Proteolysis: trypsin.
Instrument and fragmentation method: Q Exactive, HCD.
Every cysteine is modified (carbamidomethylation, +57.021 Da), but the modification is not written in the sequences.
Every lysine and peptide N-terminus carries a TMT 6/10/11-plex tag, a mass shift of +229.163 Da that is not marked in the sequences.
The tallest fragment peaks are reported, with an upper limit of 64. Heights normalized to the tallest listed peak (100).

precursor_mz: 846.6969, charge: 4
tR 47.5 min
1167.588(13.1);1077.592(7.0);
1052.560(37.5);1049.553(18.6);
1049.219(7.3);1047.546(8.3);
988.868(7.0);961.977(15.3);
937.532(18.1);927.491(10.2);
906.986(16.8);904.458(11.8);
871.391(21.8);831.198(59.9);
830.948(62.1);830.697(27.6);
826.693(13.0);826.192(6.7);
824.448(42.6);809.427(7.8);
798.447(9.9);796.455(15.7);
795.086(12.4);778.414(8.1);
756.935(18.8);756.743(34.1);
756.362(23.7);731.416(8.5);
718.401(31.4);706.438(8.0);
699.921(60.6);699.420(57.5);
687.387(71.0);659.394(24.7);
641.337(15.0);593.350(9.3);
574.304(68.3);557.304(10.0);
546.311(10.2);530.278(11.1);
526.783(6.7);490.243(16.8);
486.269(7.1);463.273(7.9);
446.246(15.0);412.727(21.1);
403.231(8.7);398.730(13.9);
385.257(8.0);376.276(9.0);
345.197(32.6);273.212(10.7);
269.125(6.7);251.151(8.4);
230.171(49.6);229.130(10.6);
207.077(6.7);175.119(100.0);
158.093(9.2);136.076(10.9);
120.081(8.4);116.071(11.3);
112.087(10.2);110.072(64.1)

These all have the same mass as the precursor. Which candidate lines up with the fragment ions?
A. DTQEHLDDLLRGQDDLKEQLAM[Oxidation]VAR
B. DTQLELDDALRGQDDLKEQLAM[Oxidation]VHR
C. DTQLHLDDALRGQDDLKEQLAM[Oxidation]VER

C fits best. Matched b and y fragment ions: 4 for A, 6 for B and 15 for C.

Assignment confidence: 0.99
Fragment annotation:
110.07 imm H
112.09 imm R-NH3
158.09 y1-NH3
175.12 y1
230.17 cleaved tag
251.15 internal LH
345.20 b1
403.23 y3
412.73 b5^2
446.25 b2
486.27 y4-CH4SO
526.78 b7^2
546.31 a3
557.30 y5-CH4SO
574.30 b3
659.39 a4
687.39 b4
699.42 y10-CH4SO^2
699.92 y10-CH4SO^2 13C
731.42 y10^2
796.46 a5
798.45 y7-CH4SO
824.45 b5
830.70 precursor-CH4SO^4
830.95 precursor-CH4SO^4 13C
831.20 precursor-CH4SO^4 13C2
904.46 b14^2
927.49 y8-CH4SO
937.53 b6
961.98 b15^2
1052.56 b7
1167.59 b8